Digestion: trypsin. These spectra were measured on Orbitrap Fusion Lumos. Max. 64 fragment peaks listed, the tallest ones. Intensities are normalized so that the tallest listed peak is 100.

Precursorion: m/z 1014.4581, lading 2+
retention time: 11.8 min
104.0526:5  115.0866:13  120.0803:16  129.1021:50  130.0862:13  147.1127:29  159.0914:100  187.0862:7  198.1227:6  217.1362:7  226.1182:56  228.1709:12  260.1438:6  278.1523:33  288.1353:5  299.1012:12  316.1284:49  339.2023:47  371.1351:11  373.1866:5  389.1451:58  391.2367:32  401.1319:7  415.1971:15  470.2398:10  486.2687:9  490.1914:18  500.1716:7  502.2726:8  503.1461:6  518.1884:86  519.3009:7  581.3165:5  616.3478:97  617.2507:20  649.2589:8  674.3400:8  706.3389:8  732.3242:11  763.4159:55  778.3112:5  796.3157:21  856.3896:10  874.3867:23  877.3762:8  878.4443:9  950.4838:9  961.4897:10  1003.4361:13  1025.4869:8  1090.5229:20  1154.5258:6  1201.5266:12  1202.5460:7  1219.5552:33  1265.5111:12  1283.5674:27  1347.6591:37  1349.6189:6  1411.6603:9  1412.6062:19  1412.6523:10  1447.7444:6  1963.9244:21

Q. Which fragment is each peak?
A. imm M = 104.0526, imm F = 120.0803, y1-H2O = 129.1021, y1-NH3 = 130.0862, y1 = 147.1127, imm W = 159.0914, int. PQ-CO = 198.1227, int. PQ = 226.1182, int. VK = 228.1709, y2-H2O = 260.1438, y2 = 278.1523, int. WE-CO = 288.1353, int. WE = 316.1284, int. PQL = 339.2023, b3-H2O = 371.1351, int. FPQ = 373.1866, b3 = 389.1451, y3 = 391.2367, int. WEV = 415.1971, int. PQLM = 470.2398, int. FPQL = 486.2687, a4 = 490.1914, b4-H2O = 500.1716, y4-NH3 = 502.2726, b4 = 518.1884, y4 = 519.3009, y5 = 616.3478, b5 = 617.2507, y11++ = 706.3389, y6 = 763.4159, b7-H2O = 856.3896, b7 = 874.3867, y7 = 878.4443, b8 = 1003.4361, y8 = 1025.4869, y9-CH4SO = 1090.5229, y9 = 1154.5258, b10 = 1265.5111, y10 = 1283.5674, y11-CH4SO = 1347.6591, y11 = 1411.6603, y11 13C = 1412.6523

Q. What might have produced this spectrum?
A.
1. SDWEVKEEM(+15.99)DFPQLMK (confidence 0.99)

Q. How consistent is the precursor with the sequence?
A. Compared with the calculated m/z (1014.4581), the error amounts to 0.0 ppm.

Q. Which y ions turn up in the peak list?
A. y1, y2, y3, y4, y5, y6, y7, y8, y9, y10 and y11.